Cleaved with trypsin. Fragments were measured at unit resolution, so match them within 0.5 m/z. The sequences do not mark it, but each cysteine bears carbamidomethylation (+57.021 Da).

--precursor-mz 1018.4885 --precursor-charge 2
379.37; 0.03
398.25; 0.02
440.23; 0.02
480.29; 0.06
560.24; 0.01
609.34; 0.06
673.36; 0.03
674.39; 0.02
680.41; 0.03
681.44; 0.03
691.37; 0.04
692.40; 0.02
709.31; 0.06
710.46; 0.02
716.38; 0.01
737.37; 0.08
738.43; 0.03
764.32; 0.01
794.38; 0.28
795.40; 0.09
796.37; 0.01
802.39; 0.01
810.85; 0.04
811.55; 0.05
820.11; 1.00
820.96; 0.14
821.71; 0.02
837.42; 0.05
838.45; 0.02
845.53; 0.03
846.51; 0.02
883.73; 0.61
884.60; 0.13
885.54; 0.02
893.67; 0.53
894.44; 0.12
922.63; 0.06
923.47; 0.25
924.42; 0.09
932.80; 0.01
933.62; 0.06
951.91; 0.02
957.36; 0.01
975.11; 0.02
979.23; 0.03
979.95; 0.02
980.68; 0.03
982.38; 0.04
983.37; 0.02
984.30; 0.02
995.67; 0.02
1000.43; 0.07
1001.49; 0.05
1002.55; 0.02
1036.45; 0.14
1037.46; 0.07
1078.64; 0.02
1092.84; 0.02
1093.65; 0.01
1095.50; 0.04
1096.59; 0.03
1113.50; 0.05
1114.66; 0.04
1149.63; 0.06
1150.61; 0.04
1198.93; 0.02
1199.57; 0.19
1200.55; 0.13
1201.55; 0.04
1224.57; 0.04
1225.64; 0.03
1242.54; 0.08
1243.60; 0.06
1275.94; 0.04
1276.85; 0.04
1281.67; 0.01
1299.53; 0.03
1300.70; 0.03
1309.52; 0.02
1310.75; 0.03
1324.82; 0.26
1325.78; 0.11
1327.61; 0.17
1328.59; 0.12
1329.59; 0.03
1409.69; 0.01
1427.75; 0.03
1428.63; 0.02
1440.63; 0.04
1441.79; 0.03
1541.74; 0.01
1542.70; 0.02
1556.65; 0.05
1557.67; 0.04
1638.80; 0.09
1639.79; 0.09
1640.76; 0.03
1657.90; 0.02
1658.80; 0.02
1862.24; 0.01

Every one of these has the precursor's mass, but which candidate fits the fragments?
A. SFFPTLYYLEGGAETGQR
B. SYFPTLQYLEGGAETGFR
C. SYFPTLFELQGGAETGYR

The peptide is SYFPTLQYLEGGAETGFR (B). Compare the matched b and y ions: 3 for A, 27 for B and 11 for C.

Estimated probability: 99%
Fragment annotation: y4 at 480.29 | y5 at 609.34 | y6 at 680.41 | b6-H2O at 691.37 | b6-H2O 13C at 692.40 | b6 at 709.31 | b6 13C at 710.46 | y7 at 737.37 | y7 13C at 738.43 | y8 at 794.38 | y8 13C at 795.40 | y15++ at 820.11 | b7 at 837.42 | b7 13C at 838.45 | y16++ at 893.67 | y9 at 923.47 | y9 13C at 924.42 | y17++ at 975.11 | b8-H2O at 982.38 | b8 at 1000.43 | b8 13C at 1001.49 | y10 at 1036.45 | y10 13C at 1037.46 | b9-H2O at 1095.50 | b9 at 1113.50 | b9 13C at 1114.66 | y11 at 1199.57 | y11 13C at 1200.55 | b10-H2O at 1224.57 | b10 at 1242.54 | b10 13C at 1243.60 | b11 at 1299.53 | b11 13C at 1300.70 | y12-H2O at 1309.52 | y12 at 1327.61 | y12 13C at 1328.59 | b13-H2O at 1409.69 | b13 at 1427.75 | b13 13C at 1428.63 | y13 at 1440.63 | y13 13C at 1441.79 | b14 at 1556.65 | b14 13C at 1557.67 | y15 at 1638.80 | b15 at 1657.90 | b15 13C at 1658.80